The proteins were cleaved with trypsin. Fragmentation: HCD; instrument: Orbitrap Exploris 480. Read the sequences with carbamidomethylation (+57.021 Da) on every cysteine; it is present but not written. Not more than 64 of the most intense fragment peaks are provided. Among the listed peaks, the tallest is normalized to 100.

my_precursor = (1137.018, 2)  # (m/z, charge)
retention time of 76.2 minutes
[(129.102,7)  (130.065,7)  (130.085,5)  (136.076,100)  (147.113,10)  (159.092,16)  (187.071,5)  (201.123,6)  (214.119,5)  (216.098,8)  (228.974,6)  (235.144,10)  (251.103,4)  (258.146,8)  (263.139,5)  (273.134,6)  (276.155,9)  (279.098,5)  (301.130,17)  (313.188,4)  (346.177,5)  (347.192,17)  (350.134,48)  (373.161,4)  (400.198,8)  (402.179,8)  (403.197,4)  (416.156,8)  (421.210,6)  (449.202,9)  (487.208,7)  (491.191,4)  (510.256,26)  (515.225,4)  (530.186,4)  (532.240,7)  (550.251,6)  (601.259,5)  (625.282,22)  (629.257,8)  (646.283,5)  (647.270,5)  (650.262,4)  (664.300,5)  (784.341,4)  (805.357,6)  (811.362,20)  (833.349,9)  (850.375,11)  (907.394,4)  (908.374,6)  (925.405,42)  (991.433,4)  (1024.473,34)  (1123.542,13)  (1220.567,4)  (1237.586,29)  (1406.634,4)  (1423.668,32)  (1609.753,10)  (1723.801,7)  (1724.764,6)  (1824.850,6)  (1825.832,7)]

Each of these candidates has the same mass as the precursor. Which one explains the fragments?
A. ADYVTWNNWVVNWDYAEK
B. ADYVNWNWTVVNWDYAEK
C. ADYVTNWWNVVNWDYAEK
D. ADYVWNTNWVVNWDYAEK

Candidate C.

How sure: 99%
Matched peaks: y1-18 at 129.102, y1-17 at 130.085, immonium Y at 136.076, y1 at 147.113, immonium W at 159.092, b2 at 187.071, internal VT at 201.123, internal NV at 214.119, internal TN at 216.098, internal YV-28 at 235.144, internal DY-28 at 251.103, y2-18 at 258.146, internal YV at 263.139, internal NW-28 at 273.134, y2 at 276.155, internal DY at 279.098, internal NW at 301.130, internal NVV at 313.188, y3 at 347.192, b3 at 350.134, internal WNV at 400.198, internal TNW at 402.179, internal NWD at 416.156, a4 at 421.210, b4 at 449.202, internal NWW at 487.208, y4 at 510.256, internal VNWD at 515.225, b5-18 at 532.240, b5 at 550.251, y5 at 625.282, b6-18 at 646.283, b6-17 at 647.270, b6 at 664.300, y6 at 811.362, b7-17 at 833.349, b7 at 850.375, y7-18 at 907.394, y7-17 at 908.374, y7 at 925.405, y8 at 1024.473, y9 at 1123.542, y10-17 at 1220.567, y10 at 1237.586, y11-17 at 1406.634, y11 at 1423.668, y12 at 1609.753, y13 at 1723.801, y14 at 1824.850